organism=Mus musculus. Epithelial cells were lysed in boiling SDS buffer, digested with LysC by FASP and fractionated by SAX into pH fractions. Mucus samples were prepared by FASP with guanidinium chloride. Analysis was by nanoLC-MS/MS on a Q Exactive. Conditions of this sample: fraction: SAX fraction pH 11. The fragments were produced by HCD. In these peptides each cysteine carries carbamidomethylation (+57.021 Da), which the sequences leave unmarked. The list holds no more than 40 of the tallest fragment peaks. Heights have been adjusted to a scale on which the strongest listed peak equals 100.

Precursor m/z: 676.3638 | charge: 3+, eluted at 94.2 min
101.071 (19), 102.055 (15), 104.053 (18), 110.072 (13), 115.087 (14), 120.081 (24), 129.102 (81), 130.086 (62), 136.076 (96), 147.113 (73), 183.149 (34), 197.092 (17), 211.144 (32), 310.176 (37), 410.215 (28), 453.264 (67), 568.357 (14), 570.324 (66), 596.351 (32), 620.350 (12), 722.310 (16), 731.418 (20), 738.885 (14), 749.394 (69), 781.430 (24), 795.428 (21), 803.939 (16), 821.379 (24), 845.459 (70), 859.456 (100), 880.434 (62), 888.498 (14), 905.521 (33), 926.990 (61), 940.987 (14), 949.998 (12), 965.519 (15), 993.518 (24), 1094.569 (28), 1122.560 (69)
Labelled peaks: 147.113 y1, 310.176 y2, 905.521 y7, 453.264 y7(2+), 197.092 b2, 410.215 b4, 620.350 b6, 749.394 b7, 880.434 b8, 993.518 b9, 1122.560 b10, 738.885 b13(2+), 795.428 b14(2+), 859.456 b15(2+), 940.987 b16(2+), 129.102 y1-18, 130.086 y1-17, 888.498 y7-17, 965.519 a9, 1094.569 a10, 183.149 int(PL-28), 211.144 int(PL), 596.351 int(PRTLQ), 101.071 immonium Q, 102.055 immonium E, 104.053 immonium M, 136.076 immonium Y
Best match: VN(-nh3)GRPLEMIEPRTLQYK
Estimated probability: 70%
Neutral mass: 2026.070 Da